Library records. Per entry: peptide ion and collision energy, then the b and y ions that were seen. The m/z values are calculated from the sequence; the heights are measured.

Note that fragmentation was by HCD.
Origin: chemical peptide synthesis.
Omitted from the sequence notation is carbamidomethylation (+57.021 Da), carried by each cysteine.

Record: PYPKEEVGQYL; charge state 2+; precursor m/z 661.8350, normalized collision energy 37
132.102	36 = y_1
261.123	89 = b_2
295.165	100 = y_2
615.314	14 = b_5
744.356	22 = b_6
843.425	16 = b_7
900.446	18 = b_8
965.494	5 = y_8
1028.505	34 = b_9
1062.547	50 = y_9

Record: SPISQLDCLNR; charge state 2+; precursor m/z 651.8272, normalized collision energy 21
175.119	14 = y_1
185.092	23 = b_2
289.162	14 = y_2
298.176	46 = b_3
385.208	22 = b_4
513.267	20 = b_5
559.785	22 = y_9²⁺
562.277	16 = y_4
608.311	24 = y_10²⁺
626.351	28 = b_6
677.304	50 = y_5
790.388	42 = y_6
901.408	12 = b_8
918.446	33 = y_7
1005.478	100 = y_8
1118.562	19 = y_9

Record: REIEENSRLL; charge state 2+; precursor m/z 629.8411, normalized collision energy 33
132.102	8 = y_1
245.186	20 = y_2
286.151	14 = b_2
399.235	13 = b_3
401.287	3 = y_3
429.701	4 = b_7²⁺
488.319	5 = y_4
507.752	100 = b_8²⁺
528.278	41 = b_4
564.294	16 = b_9²⁺
602.362	28 = y_5
657.320	39 = b_5
731.405	29 = y_6
771.363	29 = b_6
858.395	20 = b_7
860.447	28 = y_7
973.531	44 = y_8
1102.574	37 = y_9

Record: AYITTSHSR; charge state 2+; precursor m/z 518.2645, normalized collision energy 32
175.119	20 = y_1
235.108	64 = b_2
344.672	21 = y_6²⁺
348.192	13 = b_3
401.214	36 = y_7²⁺
449.239	10 = b_4
482.746	8 = y_8²⁺
486.242	22 = y_4
587.290	42 = y_5
688.337	100 = y_6
801.421	58 = y_7

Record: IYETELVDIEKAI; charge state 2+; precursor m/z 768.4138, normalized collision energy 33
132.102	13 = y_1
203.139	17 = y_2
277.155	100 = b_2
331.234	47 = y_3
406.197	26 = b_3
460.277	27 = y_4
507.245	11 = b_4
573.361	15 = y_5
636.288	20 = b_5
688.388	43 = y_6
749.372	9 = b_6
787.456	28 = y_7
848.440	7 = b_7
900.540	22 = y_8
963.467	10 = b_8
1029.583	13 = y_9
1130.630	36 = y_10
1259.673	44 = y_11
1422.736	8 = y_12

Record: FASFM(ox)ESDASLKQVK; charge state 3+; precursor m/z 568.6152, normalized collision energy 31
147.113	26 = y_1
219.113	62 = b_2
246.181	10 = y_2
306.145	15 = b_3
351.729	6 = y_6²⁺
374.240	8 = y_3
387.248	17 = y_7²⁺
444.761	3 = y_8²⁺
488.277	13 = y_9²⁺
502.335	13 = y_4
552.798	20 = y_10²⁺
615.419	9 = y_5
626.316	76 = y_11²⁺
699.850	34 = y_12²⁺
743.366	100 = y_13²⁺
778.885	40 = y_14²⁺
888.515	14 = y_8
975.547	22 = y_9
1104.589	19 = y_10
1251.625	6 = y_11